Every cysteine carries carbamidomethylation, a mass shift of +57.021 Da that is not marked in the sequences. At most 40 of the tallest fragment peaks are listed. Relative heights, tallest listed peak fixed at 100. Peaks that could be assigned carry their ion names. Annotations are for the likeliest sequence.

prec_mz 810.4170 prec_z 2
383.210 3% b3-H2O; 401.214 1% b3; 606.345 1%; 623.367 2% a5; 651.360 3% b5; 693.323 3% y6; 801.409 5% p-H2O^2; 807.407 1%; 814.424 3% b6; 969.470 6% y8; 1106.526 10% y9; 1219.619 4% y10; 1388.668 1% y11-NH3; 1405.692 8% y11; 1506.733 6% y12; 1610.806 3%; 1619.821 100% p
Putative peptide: LTWLHYLCTGEVK
P(correct): 0.99
Mods: only the fixed ones; Theoretical neutral mass: 1618.8177 Da; Explained intensity: 97%; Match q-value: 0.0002; Protein's organism: Mus musculus

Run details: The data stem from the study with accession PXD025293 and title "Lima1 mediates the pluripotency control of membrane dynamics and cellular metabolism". organism=Mus musculus. Cleavage enzyme: trypsin. Spectra from timsTOF Pro. The software merged each recognised isotope cluster into one peak at charge 1.